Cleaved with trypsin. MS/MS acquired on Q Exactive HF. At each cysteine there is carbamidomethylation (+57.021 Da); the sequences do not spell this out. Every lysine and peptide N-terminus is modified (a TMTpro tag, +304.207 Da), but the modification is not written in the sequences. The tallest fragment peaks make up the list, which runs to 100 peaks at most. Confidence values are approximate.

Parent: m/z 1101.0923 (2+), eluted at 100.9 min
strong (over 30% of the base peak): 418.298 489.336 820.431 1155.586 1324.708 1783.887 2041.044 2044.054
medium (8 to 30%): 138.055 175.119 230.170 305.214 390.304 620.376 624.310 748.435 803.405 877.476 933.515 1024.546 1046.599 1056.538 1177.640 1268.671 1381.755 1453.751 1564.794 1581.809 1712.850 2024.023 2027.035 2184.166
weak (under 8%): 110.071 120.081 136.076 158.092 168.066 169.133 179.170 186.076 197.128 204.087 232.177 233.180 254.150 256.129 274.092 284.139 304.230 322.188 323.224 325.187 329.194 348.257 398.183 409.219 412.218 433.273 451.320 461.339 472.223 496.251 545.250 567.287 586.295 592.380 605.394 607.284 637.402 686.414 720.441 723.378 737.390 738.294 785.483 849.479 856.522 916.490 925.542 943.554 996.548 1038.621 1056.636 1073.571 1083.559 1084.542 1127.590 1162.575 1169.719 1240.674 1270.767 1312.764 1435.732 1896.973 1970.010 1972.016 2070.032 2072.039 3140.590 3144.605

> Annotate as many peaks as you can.
175.119: y(1) +R | 322.188: y(2) +F | 409.219: y(3) +S | 496.251: y(4) +S | 567.287: y(5) +A | 624.310: y(6) +G | 723.378: y(7) +V | 820.431: y(8) +P | 933.515: y(9) +L | 1046.599: y(10) +I | 1177.640: y(11) +M | 1324.708: y(12) +F | 1453.751: y(13) +E | 1581.809: y(14) +Q | 1712.850: y(15) +M | 1783.887: y(16) +A | 418.298: b(1) +L | 489.336: b(2) +A | 620.376: b(3) +M | 748.435: b(4) +Q | 877.476: b(5) +E | 1024.546: b(6) +F | 1155.586: b(7) +M | 1268.671: b(8) +I | 1381.755: b(9) +L | 158.092: y(1)-NH3 | 607.284: y(6)-NH3 | 803.405: y(8)-NH3 | 916.490: y(9)-NH3 | 1435.732: y(13)-H2O | 1564.794: y(14)-NH3 | 390.304: a(1) | 461.339: a(2) | 592.380: a(3) | 720.441: a(4) | 849.479: a(5) | 996.548: a(6) | 1127.590: a(7) | 1240.674: a(8) | 169.133: internal-PV-CO | 197.128: internal-PV | 254.150: internal-PVG | 325.187: internal-PVGA | 412.218: internal-PVGAS | 120.081: immonium F | 305.214: cleaved tag

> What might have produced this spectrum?
LAMQEFMILPVGASSFR, confident

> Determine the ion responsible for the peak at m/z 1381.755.
That peak, m/z 1381.755, is b(9): the first 9 residues (LAMQEFMIL), charge 1+.

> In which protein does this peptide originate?
Alpha-enolase (Eno1, P04764), residues 163 to 179; number of other genes with the same peptide: 4.

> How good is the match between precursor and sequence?
With a calculated m/z of 1101.0927, the error comes to -0.4 ppm.